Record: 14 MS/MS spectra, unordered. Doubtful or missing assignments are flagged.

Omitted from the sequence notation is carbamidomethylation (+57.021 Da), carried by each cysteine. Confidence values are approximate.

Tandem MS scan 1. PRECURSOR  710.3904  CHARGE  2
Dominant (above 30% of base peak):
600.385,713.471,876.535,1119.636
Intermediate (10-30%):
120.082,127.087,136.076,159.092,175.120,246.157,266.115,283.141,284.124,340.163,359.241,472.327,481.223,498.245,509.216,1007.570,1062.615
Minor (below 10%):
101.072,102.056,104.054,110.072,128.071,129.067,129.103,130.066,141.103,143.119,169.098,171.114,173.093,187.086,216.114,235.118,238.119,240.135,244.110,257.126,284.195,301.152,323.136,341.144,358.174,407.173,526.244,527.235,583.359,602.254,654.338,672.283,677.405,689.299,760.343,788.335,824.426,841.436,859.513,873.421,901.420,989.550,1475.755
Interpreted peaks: 175.120 y1 +R, 246.157 y2 +A, 359.241 y3 +L, 472.327 y4 +L, 600.385 y5 +Q, 713.471 y6 +L, 876.535 y7 +Y, 1062.615 y8 +W, 1119.636 y9 +G, 301.152 b2 +EK[Carbamyl], 358.174 b3 +G, 583.359 y5-NH3, 859.513 y7-NH3, 283.141 b2-H2O, 284.124 b2-NH3, 340.163 b3-H2O, 341.144 b3-NH3, 526.244 b4-H2O, 102.056 a1, 216.114 int GW-CO, 244.110 int GW, 407.173 int GWY, 101.072 immonium Q, 136.076 immonium Y, 159.092 immonium W
Peptide matches:
- EK[Carbamyl]GWYLQLLAR [0.90]
Modifications: carbamylation on K2 | Matched intensity: 67% | Protein's organism: Enterobacter cloacae

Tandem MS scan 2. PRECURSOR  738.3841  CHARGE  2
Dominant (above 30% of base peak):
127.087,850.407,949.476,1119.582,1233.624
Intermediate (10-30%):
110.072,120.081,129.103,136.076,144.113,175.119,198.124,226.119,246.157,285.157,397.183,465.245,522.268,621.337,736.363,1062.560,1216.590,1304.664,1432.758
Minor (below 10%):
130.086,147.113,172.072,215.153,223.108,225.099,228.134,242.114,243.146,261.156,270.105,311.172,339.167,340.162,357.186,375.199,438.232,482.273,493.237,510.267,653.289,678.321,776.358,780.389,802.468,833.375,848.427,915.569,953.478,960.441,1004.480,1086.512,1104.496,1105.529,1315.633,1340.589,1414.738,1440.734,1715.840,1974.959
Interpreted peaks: 175.119 y1 +R, 246.157 y2 +A, 375.199 y3 +E, 522.268 y4 +F, 621.337 y5 +V, 736.363 y6 +D, 850.407 y7 +N, 949.476 y8 +V, 1062.560 y9 +L, 1119.582 y10 +G, 1233.624 y11 +N, 1304.664 y12 +A, 243.146 b2 +K[Carbamyl]A, 357.186 b3 +N, 833.375 y7-NH3, 1216.590 y11-NH3, 226.119 b2-NH3, 340.162 b3-NH3, 397.183 b4-NH3, 510.267 b5-NH3, 144.113 a1, 215.153 a2, 172.072 int NG, 285.157 int NGL, 120.081 immonium F
Peptide matches:
- K[Carbamyl]ANGLVNDVFEAR [0.75]
- [Carbamyl]-KANGLVNDVFEAR [0.10]
Protein's organism: Enterobacter cloacae

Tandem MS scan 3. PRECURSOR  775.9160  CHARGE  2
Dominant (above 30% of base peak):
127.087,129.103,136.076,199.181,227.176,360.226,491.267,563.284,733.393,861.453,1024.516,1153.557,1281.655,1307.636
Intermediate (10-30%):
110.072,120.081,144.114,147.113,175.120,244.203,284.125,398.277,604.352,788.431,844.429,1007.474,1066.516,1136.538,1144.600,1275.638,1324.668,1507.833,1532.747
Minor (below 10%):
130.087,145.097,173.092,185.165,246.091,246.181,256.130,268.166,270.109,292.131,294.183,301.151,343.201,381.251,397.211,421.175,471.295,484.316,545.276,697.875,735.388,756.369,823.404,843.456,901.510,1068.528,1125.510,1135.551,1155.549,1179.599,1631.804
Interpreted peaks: 147.113 y1 +K, 246.181 y2 +V, 360.226 y3 +N, 491.267 y4 +M, 604.352 y5 +L, 733.393 y6 +E, 861.453 y7 +Q, 1024.516 y8 +Y, 1153.557 y9 +E, 1324.668 y10 +K[Carbamyl], 227.176 b2 +LL, 398.277 b3 +K[Carbamyl], 129.103 y1-H2O, 130.087 y1-NH3, 343.201 y3-NH3, 844.429 y7-NH3, 1135.551 y9-H2O, 1136.538 y9-NH3, 1307.636 y10-NH3, 381.251 b3-NH3, 199.181 a2, 246.091 int MN, 292.131 int YQ, 301.151 int K[Carbamyl]E, 421.175 int EYQ, 136.076 immonium Y
Peptide matches:
- LLK[Carbamyl]EYQELMNVK [0.90]
Modifications: carbamylation on K3 | Matched intensity: 59% | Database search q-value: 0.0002

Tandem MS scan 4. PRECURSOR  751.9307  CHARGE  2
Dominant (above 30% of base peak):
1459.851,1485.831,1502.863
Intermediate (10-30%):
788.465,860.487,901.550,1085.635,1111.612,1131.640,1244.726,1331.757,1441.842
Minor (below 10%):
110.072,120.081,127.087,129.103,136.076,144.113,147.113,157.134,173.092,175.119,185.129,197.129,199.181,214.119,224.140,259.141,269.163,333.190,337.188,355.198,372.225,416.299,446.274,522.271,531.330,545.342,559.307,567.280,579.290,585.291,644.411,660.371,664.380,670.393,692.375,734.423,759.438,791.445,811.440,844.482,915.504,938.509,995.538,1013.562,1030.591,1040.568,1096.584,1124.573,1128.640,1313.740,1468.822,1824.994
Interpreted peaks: 175.119 y1 +R, 333.190 y3 +AS, 446.274 y4 +L, 545.342 y5 +V, 660.371 y6 +D, 788.465 y7 +K, 901.550 y8 +I, 1030.591 y9 +E, 1131.640 y10 +T, 1244.726 y11 +L, 1331.757 y12 +S, 259.141 b2 +K[Carbamyl]S, 372.225 b3 +L, 1013.562 y9-NH3, 1313.740 y12-H2O, 355.198 b3-NH3, 585.291 b5-NH3, 1040.568 b9-NH3, 144.113 a1, 1502.863 precursor
Peptide matches:
- K[Carbamyl]SLTEIKDVLASR [0.75]
- [Carbamyl]-KSLTEIKDVLASR [0.15]
Protein's organism: Enterobacter cloacae

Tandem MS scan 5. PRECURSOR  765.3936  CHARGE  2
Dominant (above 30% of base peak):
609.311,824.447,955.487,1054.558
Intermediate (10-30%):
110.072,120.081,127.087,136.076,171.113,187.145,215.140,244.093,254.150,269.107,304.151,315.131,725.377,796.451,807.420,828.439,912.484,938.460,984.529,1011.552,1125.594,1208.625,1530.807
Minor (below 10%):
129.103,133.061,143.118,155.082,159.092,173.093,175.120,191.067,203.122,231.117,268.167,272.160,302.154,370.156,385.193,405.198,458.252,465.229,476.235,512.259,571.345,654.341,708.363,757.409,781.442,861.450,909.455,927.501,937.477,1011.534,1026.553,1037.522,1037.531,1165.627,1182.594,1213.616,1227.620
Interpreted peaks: 191.067 y2 +GD, 304.151 y3 +L, 405.198 y4 +T, 476.235 y5 +A, 269.107 b2 +MH, 370.156 b3 +T, 654.341 b5 +IK[Carbamyl], 725.377 b6 +A, 824.447 b7 +V, 955.487 b8 +M, 1054.558 b9 +V, 1125.594 b10 +A, 465.229 b4-H2O, 807.420 b7-NH3, 937.477 b8-H2O, 938.460 b8-NH3, 1037.531 b9-NH3, 1208.625 b11-H2O, 796.451 a7, 143.118 int AV-CO, 155.082 int AT-H2O, 171.113 int AV, 173.093 int AT, 187.145 int TI-CO, 203.122 int VM-CO, 215.140 int TI, 231.117 int VM, 254.150 int VAT-H2O, 272.160 int VAT, 302.154 int AVM, 110.072 immonium H
Peptide matches:
- MHTIK[Carbamyl]AVMVATLGD [0.90]
Modifications: carbamylation on K5 | Matched intensity: 62% | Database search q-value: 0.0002

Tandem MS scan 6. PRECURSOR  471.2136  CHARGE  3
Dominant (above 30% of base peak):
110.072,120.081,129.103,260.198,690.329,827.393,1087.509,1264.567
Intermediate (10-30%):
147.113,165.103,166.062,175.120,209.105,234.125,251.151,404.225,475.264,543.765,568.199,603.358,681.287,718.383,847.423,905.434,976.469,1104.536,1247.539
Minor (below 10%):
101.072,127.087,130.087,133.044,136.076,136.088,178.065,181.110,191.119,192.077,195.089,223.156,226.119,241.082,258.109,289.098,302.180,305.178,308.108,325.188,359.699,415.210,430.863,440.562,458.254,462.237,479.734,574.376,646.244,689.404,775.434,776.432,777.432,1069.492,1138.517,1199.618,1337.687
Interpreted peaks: 175.120 y1 +R, 404.225 y3 +TQ, 475.264 y4 +A, 603.358 y5 +K, 302.180 y5++, 718.383 y6 +D, 359.699 y6++, 847.423 y7 +E, 976.469 y8 +E, 1104.536 y9 +Q, 1264.567 y10 +C, 308.108 b2 +FC, 415.210 y7-H2O++, 479.734 y8-H2O++, 1087.509 y9-NH3, 543.765 y9-H2O++, 1247.539 y10-NH3, 258.109 int QE, 289.098 int CQ, 101.072 immonium Q, 120.081 immonium F, 133.044 immonium C(cam)
Peptide matches:
- FCQEEDKATQR [0.99]
Modifications: only the fixed ones | Matched intensity: 44% | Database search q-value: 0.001

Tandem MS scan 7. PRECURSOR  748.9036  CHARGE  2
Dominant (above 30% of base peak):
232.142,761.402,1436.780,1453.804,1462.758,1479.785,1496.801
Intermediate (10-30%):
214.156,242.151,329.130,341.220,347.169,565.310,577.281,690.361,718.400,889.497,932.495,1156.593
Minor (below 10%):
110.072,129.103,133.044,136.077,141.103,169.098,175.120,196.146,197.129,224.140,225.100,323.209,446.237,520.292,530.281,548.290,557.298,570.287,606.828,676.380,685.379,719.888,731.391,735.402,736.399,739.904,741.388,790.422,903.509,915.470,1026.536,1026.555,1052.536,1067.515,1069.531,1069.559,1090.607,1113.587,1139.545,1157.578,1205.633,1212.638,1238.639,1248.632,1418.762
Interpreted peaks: 175.120 y1 +R, 232.142 y2 +G, 932.495 y8, 1069.559 y9 +H, 1156.593 y10 +S, 242.151 b2 +QL, 341.220 b3 +V, 565.310 b5 +SH, 915.470 y8-NH3, 570.287 y10-NH3++, 1238.639 y11-NH3, 224.140 b2-H2O, 323.209 b3-H2O, 548.290 b5-NH3, 1248.632 b11-NH3, 214.156 a2, 739.904 precursor-H2O++, 1496.801 precursor, 110.072 immonium H
Peptide matches:
- QLVSHK[Formyl]AIM[Oxidation]VNGR [0.30]
- other [0.70]

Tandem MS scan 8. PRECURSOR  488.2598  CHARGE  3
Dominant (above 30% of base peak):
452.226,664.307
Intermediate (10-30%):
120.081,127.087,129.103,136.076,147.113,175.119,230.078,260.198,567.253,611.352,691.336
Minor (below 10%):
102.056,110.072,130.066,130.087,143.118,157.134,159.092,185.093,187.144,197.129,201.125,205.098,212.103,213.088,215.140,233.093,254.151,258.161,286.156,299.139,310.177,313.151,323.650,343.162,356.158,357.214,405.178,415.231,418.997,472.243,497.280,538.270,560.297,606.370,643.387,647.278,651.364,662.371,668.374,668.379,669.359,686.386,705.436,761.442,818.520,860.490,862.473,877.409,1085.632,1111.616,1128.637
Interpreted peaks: 175.119 y1 +R, 452.226 y4 +GYG, 567.253 y5 +D, 664.307 y6 +P, 415.231 b4, 686.386 b7 +LTG, 647.278 y6-NH3, 323.650 y6-H2O++, 299.139 b3-NH3, 611.352 b6-H2O, 668.374 b7-H2O, 669.359 b7-NH3, 185.093 int PD-CO, 187.144 int LT-CO, 197.129 int LT-H2O, 213.088 int PD, 215.140 int LT, 357.214 int SGVL, 136.076 immonium Y
Peptide matches:
- K[Carbamyl]SGVLTGLPDGYGR [0.35]
- other [0.65]

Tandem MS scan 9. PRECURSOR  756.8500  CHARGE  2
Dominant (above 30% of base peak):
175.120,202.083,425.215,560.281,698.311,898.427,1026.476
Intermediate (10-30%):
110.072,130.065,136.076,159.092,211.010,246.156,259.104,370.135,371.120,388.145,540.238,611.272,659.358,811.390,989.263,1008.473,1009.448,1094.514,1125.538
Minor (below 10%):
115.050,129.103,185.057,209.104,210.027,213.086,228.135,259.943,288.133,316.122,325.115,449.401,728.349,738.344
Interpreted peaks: 175.120 y1 +R, 425.215 y3 +SY, 540.238 y4 +N[Deamidated], 611.272 y5 +A, 698.311 y6 +S, 811.390 y7 +I, 898.427 y8 +S, 1026.476 y9 +Q, 1125.538 y10 +V, 202.083 b2 +SN, 259.104 b3 +G, 388.145 b4 +E, 1008.473 y9-H2O, 1009.448 y9-NH3, 185.057 b2-NH3, 370.135 b4-H2O, 371.120 b4-NH3, 228.135 int VQ, 136.076 immonium Y
Peptide matches:
- SNGEVQSISAN[Deamidated]SYR [0.99]
Modifications: deamidation on N11 | Matched intensity: 71% | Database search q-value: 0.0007 | Protein's organism: Enterobacter cloacae

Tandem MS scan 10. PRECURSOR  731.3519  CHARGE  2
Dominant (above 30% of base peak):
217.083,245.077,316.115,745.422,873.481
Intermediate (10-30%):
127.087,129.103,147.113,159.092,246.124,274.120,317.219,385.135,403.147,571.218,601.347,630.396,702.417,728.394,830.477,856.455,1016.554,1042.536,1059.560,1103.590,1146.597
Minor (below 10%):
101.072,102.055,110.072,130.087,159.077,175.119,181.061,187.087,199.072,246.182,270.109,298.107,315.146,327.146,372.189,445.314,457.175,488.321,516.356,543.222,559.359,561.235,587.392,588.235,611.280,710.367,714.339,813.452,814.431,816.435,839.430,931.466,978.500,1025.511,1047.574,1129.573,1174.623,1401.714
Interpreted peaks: 147.113 y1 +K, 246.182 y2 +V, 317.219 y3 +A, 488.321 y4 +K[Carbamyl], 559.359 y5 +A, 630.396 y6 +A, 745.422 y7 +D, 873.481 y8 +Q, 1059.560 y9 +W, 1146.597 y10 +S, 245.077 b2 +DE, 316.115 b3 +A, 403.147 b4 +S, 129.103 y1-H2O, 130.087 y1-NH3, 728.394 y7-NH3, 856.455 y8-NH3, 1042.536 y9-NH3, 1129.573 y10-NH3, 298.107 b3-H2O, 385.135 b4-H2O, 571.218 b5-H2O, 217.083 a2, 159.077 int AS, 246.124 int SW-CO, 274.120 int SW, 315.146 int WQ, 101.072 immonium Q, 102.055 immonium E, 159.092 immonium W
Peptide matches:
- DEASWQDAAK[Carbamyl]AVK [0.90]
Modifications: carbamylation on K10 | Matched intensity: 69% | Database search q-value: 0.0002 | Protein's organism: Enterobacter cloacae

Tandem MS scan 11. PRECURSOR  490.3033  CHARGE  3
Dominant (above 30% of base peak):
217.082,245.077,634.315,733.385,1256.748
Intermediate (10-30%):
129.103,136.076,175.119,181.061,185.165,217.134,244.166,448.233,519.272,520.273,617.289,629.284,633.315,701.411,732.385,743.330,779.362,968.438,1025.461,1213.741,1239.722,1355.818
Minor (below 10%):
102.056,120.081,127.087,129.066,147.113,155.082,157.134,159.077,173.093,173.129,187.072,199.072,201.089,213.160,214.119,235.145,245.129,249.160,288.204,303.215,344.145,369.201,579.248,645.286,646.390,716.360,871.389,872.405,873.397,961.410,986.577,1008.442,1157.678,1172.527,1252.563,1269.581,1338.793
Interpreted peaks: 175.119 y1 +R, 303.215 y2 +K, 986.577 y8, 1157.678 y9 +K[Carbamyl], 1256.748 y10 +V, 1355.818 y11 +V, 213.160 b2 +IV, 1239.722 y10-NH3, 1338.793 y11-NH3, 185.165 a2, 102.056 immonium E
Peptide matches:
- IVVK[Carbamyl]LSTRPEKR [0.25]
- other [0.75]

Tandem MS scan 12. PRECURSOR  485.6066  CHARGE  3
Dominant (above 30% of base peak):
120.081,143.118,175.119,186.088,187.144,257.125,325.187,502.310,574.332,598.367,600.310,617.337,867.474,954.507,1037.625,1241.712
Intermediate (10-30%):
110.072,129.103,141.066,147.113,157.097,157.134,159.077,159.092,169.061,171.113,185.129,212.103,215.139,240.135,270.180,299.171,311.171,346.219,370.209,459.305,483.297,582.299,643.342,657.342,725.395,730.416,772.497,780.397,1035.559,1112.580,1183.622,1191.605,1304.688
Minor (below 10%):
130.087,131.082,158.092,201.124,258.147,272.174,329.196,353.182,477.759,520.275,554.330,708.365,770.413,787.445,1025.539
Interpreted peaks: 175.119 y1 +R, 346.219 y2 +K[Carbamyl], 502.310 y4 +GV, 617.337 y5 +D, 730.416 y6 +L, 787.445 y7 +G, 186.088 b2 +AN, 257.125 b3 +A, 370.209 b4 +L, 483.297 b5 +L, 554.330 b6 +A, 725.395 b8 +NG, 329.196 y2-NH3, 600.310 y5-NH3, 770.413 y7-NH3, 954.507 y9-H2O, 477.759 y9-H2O++, 169.061 b2-NH3, 353.182 b4-NH3, 708.365 b8-NH3, 158.092 a2, 299.171 int NAL
Peptide matches:
- ANALLANGLDGVK[Carbamyl]R [0.90]
Modifications: carbamylation on K13 | Matched intensity: 37% | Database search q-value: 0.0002 | Protein's organism: Enterobacter cloacae

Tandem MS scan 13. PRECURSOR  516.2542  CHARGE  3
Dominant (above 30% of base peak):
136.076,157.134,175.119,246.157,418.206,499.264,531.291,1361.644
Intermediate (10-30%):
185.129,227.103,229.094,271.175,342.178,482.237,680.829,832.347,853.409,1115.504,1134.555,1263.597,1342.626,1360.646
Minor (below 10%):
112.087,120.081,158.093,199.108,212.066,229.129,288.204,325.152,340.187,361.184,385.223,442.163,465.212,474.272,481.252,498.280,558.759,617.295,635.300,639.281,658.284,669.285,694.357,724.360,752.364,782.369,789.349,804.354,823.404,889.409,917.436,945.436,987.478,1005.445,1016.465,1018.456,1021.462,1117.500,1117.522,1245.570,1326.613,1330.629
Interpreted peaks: 175.119 y1 +R, 246.157 y2 +A, 361.184 y3 +D, 418.206 y4 +G, 531.291 y5 +L, 694.357 y6 +Y, 185.129 b2 +AL, 635.300 b6, 782.369 b7 +F, 853.409 b8 +A, 1016.465 b9 +Y, 158.093 y1-NH3, 229.129 y2-NH3, 617.295 b6-H2O, 157.134 a2, 669.285 int PE[Cation:Al]LSFA, 112.087 immonium R-NH3, 120.081 immonium F, 136.076 immonium Y
Peptide matches:
- ALPELSFAYLGDAR and an aluminium ion in place of three protons (+23.958 Da), position not fixed by the fragments [0.90]
Protein's organism: Enterobacter cloacae

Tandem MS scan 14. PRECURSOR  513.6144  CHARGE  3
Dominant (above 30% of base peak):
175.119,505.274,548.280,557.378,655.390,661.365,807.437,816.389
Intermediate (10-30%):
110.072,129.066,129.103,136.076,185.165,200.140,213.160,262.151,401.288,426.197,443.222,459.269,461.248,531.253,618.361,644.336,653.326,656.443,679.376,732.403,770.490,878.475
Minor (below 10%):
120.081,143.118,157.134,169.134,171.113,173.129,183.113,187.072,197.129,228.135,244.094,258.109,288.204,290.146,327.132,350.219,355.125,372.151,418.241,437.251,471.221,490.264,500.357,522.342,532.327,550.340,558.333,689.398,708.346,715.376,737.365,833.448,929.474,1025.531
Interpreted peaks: 175.119 y1 +R, 290.146 y2 +D, 461.248 y3 +K[Carbamyl], 548.280 y4 +S, 661.365 y5 +L, 732.403 y6 +A, 213.160 b2 +VL, 350.219 b3 +H, 437.251 b4 +S, 550.340 b5 +L, 679.376 b6 +E, 807.437 b7 +Q, 878.475 b8 +A, 531.253 y4-NH3, 644.336 y5-NH3, 715.376 y6-NH3, 532.327 b5-H2O, 185.165 a2, 522.342 a5, 110.072 immonium H
Peptide matches:
- VLHSLEQALSK[Carbamyl]DR [0.90]
Modifications: carbamylation on K11 | Matched intensity: 38% | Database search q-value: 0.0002

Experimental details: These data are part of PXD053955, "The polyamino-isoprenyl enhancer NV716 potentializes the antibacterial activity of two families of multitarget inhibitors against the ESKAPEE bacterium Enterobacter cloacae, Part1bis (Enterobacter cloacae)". Sample organism: Enterobacter cloacae. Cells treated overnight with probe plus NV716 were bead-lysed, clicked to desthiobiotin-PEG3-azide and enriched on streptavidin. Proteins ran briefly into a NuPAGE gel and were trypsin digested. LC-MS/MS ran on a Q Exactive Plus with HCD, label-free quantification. Proteolytic enzyme: trypsin. The mass spectrometer used for acquisition was Q Exactive Plus. Fragments with a clear isotope pattern were recalculated as singly charged ions.